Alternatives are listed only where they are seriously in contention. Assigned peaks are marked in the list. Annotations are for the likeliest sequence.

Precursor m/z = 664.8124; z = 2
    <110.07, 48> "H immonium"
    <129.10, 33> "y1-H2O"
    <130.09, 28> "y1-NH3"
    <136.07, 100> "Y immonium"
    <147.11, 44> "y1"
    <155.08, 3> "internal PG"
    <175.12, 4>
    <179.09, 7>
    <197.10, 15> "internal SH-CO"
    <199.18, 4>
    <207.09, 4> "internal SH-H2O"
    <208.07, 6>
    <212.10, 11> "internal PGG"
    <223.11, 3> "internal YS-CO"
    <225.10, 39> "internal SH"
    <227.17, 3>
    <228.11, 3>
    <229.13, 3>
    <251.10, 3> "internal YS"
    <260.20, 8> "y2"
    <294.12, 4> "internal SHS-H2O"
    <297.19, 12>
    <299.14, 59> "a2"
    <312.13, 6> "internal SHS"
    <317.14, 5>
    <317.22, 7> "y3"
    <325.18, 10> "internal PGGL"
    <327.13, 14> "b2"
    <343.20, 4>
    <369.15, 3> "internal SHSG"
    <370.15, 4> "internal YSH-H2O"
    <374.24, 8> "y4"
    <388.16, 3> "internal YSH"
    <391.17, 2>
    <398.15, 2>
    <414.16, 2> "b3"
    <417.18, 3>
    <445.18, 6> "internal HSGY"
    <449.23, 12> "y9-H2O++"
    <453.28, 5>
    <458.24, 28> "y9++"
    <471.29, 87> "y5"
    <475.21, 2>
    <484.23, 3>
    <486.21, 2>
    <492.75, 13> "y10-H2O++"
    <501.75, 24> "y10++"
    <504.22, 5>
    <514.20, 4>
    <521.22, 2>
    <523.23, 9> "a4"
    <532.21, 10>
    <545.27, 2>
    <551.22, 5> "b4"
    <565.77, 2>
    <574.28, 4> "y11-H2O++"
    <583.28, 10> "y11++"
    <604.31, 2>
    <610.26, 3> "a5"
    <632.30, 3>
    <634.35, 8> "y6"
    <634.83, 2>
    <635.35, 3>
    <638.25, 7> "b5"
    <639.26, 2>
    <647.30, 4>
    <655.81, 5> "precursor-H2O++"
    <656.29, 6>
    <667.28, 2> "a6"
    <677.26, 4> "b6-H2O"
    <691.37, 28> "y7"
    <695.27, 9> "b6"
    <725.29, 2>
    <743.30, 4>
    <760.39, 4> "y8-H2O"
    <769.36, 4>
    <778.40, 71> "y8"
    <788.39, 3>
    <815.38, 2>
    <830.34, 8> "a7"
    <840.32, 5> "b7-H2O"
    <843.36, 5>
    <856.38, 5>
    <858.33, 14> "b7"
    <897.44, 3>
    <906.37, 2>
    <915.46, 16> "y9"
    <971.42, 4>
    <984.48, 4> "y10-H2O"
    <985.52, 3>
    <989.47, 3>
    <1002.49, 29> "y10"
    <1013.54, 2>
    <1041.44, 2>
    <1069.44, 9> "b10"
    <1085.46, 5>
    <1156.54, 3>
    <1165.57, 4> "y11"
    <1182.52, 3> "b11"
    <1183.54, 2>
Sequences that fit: {"YYSHSGYPGGLK": 0.99}
Chemical formula: C62H85N15O18; Precursor mass error: -7.1 ppm; Intensity explained: 84%; Bonds covered: 11 of 11; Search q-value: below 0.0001; Precursor neutral mass: 1327.610 Da; Order not fixed by the main ion series: none

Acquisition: Digestion protease: trypsin. Fragmentation by HCD; spectra measured on Orbitrap Exploris 480.